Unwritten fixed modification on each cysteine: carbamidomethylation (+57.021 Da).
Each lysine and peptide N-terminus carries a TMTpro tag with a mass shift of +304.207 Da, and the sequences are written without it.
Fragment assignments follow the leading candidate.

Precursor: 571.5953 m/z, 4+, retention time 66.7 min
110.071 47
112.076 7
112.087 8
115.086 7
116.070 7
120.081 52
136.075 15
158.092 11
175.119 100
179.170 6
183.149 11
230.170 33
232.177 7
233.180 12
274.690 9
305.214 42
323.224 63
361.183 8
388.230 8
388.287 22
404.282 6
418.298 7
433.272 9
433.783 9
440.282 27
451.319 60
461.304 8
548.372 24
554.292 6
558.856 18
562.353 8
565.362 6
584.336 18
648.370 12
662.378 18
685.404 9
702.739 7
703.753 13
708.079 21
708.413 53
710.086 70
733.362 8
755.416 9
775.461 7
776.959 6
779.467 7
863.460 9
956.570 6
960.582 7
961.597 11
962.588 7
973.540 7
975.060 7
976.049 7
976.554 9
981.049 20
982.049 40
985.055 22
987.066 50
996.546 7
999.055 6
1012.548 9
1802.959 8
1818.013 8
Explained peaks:
* 112.087 = imm. R-NH3
* 158.092 = y1-NH3
* 175.119 = y1
* 305.214 = intact tag
* 361.183 = y3
* 433.783 = b2^2+
* 554.292 = y5-NH3
* 558.856 = y7^2+
* 584.336 = b4^2+
* 703.753 = b10^3+
Potential peptides:
#1 KEWDLKPIADR: high
Calculated monoisotopic mass: 2282.3568 Da
Error: -2.1 ppm
Share of listed intensity explained: 20%
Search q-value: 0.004
Taxon: Homo sapiens
Observed mass: 2282.352 Da
Order not fixed by the main ion series: K1-E2, W3-D4, L5-I8, A9-D10

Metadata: The biological material was derived from Homo sapiens. The peptides come from proteins digested with trypsin. Precursors were fragmented using HCD; instrument: Orbitrap Exploris 480.